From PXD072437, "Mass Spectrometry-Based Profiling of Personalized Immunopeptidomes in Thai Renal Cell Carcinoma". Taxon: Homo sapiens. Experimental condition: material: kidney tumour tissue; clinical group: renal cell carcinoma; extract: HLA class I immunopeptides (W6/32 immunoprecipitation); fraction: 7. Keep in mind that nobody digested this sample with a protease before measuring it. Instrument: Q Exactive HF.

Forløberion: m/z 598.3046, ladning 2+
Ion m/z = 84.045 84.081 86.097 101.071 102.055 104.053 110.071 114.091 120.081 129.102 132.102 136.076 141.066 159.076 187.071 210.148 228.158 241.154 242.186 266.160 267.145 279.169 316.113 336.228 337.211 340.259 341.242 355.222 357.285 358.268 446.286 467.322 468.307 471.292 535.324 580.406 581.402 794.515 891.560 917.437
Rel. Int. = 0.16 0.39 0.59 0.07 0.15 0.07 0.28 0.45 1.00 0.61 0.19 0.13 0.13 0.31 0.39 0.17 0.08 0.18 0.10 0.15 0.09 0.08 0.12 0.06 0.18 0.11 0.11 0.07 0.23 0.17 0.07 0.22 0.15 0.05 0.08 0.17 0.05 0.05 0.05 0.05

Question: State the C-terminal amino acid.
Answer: Leucine or isoleucine (L/I)

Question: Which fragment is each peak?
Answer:
132.102  y1
279.169  y2
535.324  y4
187.071  b2
316.113  b3
917.437  b8
114.091  y1-H2O
159.076  a2
471.292  int TLKQ
84.045  imm. E-H2O
84.081  imm. K-NH3
86.097  imm. L/I
101.071  imm. Q
102.055  imm. E
104.053  imm. M
120.081  imm. F

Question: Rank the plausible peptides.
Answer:
1. GEEMTLKQFL [confident, 99%]

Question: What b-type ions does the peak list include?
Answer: b2, b3 and b8.

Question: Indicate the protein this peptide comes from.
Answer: Ubiquitin-like modifier-activating enzyme 1 (UBA1, P22314), residues 967 to 976.